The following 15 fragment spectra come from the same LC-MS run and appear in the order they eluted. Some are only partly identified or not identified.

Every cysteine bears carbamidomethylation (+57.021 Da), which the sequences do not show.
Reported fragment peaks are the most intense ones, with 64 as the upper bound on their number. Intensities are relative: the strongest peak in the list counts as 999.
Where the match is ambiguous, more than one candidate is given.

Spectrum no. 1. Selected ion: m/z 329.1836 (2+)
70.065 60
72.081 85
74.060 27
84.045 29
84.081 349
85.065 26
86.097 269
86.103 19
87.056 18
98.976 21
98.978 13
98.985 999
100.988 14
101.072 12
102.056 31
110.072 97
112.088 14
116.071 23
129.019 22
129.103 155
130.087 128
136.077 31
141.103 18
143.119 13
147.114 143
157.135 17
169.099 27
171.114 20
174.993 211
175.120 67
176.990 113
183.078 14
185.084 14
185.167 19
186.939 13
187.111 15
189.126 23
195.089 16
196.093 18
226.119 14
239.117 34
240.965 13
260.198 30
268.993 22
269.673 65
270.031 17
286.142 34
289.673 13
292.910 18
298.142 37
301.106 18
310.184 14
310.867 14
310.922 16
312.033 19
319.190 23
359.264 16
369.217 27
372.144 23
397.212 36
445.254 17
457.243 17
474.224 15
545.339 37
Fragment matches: -
Peptide call: unknown

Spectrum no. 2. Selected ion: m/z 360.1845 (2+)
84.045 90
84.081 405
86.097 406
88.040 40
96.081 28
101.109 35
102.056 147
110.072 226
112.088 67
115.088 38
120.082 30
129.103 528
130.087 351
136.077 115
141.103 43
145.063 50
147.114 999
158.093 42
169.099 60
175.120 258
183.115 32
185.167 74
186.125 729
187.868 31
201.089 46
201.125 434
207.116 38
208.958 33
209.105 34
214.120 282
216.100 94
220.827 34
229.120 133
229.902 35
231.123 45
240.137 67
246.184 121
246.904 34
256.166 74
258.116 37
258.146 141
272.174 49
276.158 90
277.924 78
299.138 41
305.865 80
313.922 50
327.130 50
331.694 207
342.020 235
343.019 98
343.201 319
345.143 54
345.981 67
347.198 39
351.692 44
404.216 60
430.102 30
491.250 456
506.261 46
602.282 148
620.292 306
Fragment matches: 84.045 immonium E-H2O, 84.081 immonium K-NH3, 101.109 immonium K, 102.056 immonium E, 129.103 y1-H2O, 130.087 y1-NH3, 147.114 y1, 201.125 a2, 216.100 SGA internal, 229.120 b2, 258.146 y2-H2O, 276.158 y2, 345.143 ESGA internal, 347.198 y3, 404.216 y4, 491.250 y5, 602.282 y6-H2O, 620.292 y6
Peptide call: VESGAEK (very likely, 95%)
Theoretical neutral mass: 718.3497 Da
Bond coverage: 6 of 6

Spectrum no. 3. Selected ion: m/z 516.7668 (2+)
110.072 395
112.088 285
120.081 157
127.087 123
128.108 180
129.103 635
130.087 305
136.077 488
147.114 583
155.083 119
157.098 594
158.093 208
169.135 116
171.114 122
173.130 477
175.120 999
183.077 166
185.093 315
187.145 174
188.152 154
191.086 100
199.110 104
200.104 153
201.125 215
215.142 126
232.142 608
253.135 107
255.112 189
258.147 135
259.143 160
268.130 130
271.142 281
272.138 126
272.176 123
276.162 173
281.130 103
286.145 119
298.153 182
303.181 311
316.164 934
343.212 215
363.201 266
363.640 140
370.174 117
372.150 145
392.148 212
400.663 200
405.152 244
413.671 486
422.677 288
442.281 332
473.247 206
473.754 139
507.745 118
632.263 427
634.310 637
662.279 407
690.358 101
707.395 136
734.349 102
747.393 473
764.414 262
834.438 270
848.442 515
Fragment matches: 129.103 y1-H2O, 130.087 y1-NH3, 147.114 y1, 157.098 a2, 185.093 b2, 258.147 a3, 268.130 b3-H2O, 276.162 y2, 286.145 b3, 473.247 y8++, 634.310 y5, 747.393 y6, 848.442 y7
Peptide call: SPTLTQEEK (very likely, 90%)
Theoretical neutral mass: 1031.5135 Da
Bond coverage: 6 of 8

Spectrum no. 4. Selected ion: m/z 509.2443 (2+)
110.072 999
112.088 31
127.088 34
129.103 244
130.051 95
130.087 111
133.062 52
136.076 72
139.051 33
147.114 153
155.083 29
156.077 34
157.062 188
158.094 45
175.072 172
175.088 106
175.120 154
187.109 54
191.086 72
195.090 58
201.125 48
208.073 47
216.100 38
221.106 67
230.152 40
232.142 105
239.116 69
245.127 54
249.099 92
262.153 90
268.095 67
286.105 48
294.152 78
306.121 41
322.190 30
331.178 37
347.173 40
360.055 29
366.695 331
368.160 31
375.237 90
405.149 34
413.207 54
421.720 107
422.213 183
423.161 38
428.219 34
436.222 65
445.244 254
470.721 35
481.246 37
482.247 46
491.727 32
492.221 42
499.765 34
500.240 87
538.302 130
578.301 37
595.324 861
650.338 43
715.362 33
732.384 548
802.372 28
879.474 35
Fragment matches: -
Peptide call: no confident match

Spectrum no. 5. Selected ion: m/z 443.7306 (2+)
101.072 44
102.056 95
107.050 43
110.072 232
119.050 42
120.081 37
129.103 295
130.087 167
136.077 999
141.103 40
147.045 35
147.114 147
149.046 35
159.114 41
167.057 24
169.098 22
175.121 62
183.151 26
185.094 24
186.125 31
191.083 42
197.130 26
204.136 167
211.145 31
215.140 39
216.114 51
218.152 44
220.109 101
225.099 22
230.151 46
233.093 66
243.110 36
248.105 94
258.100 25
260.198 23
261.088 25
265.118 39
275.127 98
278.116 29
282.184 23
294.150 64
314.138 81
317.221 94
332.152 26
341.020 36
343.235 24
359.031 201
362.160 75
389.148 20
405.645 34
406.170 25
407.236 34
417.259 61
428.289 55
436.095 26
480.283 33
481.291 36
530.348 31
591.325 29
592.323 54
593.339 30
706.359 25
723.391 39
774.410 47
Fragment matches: -
Peptide call: unassigned

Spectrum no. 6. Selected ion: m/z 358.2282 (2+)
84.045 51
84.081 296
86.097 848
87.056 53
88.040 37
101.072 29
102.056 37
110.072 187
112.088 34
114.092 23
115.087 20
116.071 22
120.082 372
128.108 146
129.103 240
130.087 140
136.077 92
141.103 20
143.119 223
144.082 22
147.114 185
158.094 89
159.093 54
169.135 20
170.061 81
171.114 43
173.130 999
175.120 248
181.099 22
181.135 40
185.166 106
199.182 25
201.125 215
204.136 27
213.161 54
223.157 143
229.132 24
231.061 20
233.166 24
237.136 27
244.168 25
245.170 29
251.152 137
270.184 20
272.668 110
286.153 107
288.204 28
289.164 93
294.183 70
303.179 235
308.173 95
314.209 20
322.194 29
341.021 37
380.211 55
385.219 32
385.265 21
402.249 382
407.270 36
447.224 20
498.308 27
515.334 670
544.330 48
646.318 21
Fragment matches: 86.097 immonium L/I, 112.088 immonium R-NH3, 158.094 y1-NH3, 173.130 a2, 175.120 y1, 185.166 IV-CO internal, 201.125 b2, 213.161 IV internal, 229.132 y2-NH3, 270.184 IVG internal, 286.153 y3-NH3, 303.179 y3, 314.209 b3, 385.219 y4-NH3, 402.249 y4, 498.308 y5-NH3, 515.334 y5
Peptide call: SIIVGAR (toss-up, 60%)

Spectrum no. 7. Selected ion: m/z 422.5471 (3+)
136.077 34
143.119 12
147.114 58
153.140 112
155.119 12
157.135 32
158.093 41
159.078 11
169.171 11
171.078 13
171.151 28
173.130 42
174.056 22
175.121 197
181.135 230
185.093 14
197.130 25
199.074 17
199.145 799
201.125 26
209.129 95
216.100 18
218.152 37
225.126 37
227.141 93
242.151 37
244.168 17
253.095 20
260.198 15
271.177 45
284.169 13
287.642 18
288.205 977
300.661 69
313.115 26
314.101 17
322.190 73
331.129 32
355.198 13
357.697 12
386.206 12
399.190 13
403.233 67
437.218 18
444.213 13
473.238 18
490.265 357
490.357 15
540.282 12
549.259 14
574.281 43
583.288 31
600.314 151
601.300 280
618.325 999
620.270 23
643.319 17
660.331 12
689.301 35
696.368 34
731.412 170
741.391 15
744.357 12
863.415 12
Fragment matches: -
Peptide call: unassigned

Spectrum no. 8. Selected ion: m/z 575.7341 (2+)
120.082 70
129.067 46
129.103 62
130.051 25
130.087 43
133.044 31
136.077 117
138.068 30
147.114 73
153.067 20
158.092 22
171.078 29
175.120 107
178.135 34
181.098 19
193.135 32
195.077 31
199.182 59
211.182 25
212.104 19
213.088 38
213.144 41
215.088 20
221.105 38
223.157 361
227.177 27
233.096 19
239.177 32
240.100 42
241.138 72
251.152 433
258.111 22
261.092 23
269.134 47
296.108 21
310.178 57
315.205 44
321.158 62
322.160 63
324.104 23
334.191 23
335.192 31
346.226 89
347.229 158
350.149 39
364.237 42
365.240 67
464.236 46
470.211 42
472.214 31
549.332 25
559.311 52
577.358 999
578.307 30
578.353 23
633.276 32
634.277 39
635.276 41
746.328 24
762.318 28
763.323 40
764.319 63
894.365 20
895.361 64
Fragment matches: -
Peptide call: no confident match

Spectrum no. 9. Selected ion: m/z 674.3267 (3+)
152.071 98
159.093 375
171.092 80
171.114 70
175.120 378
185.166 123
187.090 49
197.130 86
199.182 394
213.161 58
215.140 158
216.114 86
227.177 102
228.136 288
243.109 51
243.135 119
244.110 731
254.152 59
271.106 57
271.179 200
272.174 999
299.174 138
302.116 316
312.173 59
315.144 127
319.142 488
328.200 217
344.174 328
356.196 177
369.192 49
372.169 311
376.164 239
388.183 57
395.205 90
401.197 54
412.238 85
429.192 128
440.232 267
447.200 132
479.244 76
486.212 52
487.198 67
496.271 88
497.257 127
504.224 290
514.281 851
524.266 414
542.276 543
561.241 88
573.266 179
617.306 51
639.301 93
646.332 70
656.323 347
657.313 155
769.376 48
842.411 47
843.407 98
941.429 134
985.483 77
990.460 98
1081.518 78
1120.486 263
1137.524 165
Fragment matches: -
Peptide call: unknown

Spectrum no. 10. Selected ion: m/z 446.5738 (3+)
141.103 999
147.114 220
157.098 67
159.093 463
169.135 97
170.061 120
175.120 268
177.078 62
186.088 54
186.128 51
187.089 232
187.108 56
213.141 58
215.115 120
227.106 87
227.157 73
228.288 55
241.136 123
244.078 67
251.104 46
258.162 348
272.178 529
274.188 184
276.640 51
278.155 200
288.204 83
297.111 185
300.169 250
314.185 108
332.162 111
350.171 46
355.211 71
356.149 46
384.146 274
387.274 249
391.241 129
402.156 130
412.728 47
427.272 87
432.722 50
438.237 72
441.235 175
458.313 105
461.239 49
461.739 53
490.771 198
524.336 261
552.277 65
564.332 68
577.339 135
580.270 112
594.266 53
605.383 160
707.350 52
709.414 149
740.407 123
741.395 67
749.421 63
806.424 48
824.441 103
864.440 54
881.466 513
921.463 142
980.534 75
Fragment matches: -
Peptide call: unknown

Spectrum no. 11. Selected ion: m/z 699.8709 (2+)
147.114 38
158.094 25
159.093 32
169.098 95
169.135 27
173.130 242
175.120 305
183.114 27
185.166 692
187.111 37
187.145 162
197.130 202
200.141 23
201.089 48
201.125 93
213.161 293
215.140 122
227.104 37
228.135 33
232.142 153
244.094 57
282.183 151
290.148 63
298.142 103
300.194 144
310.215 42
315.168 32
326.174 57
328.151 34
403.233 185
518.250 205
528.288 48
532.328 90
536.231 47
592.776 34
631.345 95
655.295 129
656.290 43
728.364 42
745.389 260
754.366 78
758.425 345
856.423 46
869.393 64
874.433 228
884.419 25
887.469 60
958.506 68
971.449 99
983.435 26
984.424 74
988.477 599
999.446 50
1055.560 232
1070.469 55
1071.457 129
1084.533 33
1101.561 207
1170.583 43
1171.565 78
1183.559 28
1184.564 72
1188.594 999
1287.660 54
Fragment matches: 158.094 y1-NH3, 175.120 y1, 187.145 a2, 197.130 b2-H2O, 215.140 b2, 298.142 EPA internal, 326.174 b3-H2O, 328.151 TEP internal, 528.288 y9++, 532.328 y4, 758.425 y6, 887.469 y7, 958.506 y8, 1055.560 y9
Peptide call: LTEPAEPEPLFR (near certain, 98%)
Theoretical neutral mass: 1397.7191 Da
Bond coverage: 7 of 11

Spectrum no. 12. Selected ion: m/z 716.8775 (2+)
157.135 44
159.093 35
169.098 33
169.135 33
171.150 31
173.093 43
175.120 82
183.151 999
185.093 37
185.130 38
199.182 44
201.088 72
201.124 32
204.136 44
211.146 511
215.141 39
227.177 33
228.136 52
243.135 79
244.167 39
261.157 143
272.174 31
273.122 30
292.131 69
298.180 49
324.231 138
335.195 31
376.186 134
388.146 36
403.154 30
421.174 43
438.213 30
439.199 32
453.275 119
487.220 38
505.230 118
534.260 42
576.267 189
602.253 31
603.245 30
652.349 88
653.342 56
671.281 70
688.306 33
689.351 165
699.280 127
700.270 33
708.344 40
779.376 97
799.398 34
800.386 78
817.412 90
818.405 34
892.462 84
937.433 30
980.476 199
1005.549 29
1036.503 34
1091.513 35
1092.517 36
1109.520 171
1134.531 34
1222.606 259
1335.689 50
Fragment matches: 157.135 LA-CO internal, 173.093 AE-CO internal, 183.151 a2, 185.130 LA internal, 199.182 IL-CO internal, 201.088 AE internal, 204.136 y2, 211.146 b2, 215.141 LE-CO internal, 227.177 IL internal, 243.135 LE internal, 261.157 y3, 292.131 YQ internal, 324.231 b3, 376.186 y4, 421.174 EYQ internal, 453.275 b4, 487.220 y5-H2O, 505.230 y5, 534.260 LEYQ internal, 576.267 y6, 689.351 y7, 799.398 y8-H2O, 800.386 y8-NH3, 817.412 y8, 980.476 y9, 1091.513 y10-H2O, 1092.517 y10-H2O M+1, 1109.520 y10, 1222.606 y11, 1335.689 y12
Peptide call: PILEYQLAEDGGK (very likely, 90%)
Theoretical neutral mass: 1431.7246 Da
Bond coverage: 11 of 12

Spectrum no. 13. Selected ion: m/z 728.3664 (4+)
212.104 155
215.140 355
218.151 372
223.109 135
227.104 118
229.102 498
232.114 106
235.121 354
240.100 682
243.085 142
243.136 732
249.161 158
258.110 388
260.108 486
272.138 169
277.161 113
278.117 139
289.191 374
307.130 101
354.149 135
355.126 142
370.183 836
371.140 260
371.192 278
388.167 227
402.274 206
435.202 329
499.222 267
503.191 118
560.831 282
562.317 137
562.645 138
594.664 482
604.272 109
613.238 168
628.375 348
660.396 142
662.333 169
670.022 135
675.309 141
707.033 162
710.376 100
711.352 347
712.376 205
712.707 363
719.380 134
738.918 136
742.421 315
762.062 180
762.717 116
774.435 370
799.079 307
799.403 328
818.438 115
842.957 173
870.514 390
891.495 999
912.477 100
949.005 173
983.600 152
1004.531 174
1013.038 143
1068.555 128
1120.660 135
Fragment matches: -
Peptide call: no peptide assigned

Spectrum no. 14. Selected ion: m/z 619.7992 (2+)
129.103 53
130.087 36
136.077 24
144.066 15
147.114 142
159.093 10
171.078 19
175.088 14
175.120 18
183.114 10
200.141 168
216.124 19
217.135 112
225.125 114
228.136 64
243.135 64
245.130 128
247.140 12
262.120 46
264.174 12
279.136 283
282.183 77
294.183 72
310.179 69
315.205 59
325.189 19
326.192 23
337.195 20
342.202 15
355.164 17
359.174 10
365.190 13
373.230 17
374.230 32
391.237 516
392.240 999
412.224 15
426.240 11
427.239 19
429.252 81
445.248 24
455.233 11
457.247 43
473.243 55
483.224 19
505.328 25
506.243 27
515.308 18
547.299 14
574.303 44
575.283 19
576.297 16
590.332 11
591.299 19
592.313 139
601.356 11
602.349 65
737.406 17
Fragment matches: -
Peptide call: none found

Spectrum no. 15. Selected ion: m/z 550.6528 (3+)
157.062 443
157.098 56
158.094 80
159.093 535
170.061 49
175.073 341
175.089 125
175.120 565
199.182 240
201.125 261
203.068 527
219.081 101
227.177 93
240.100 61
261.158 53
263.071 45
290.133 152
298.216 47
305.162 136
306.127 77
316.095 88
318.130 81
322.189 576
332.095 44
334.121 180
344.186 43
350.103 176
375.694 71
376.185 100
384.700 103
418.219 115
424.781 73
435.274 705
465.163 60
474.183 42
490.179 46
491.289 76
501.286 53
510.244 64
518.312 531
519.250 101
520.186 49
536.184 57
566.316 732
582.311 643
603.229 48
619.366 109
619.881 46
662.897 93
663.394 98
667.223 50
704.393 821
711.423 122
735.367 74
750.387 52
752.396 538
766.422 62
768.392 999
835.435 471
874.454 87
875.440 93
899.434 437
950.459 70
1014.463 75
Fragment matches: 158.094 y1-NH3, 175.120 y1, 201.125 a2, 424.781 y7++, 662.897 y11++, 663.394 y11++ M+1, 711.423 y12++
Peptide call: DIPSFIEPRPPLIR (likely, 80%)
Looks chimeric with: SDM(ox)WMIFR (2+), giving 203.068 b2, 322.189 y2, 350.103 b3, 435.274 y3, 536.184 b4, 566.316 y4, 667.223 b5, 752.396 y5, 899.434 y6, 1014.463 y7

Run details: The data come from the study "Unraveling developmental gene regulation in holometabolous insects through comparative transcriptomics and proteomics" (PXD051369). Sample species: Bombyx mori. The protein sample was treated with trypsin for digestion. MS/MS on Orbitrap Exploris 480, fragmentation by HCD.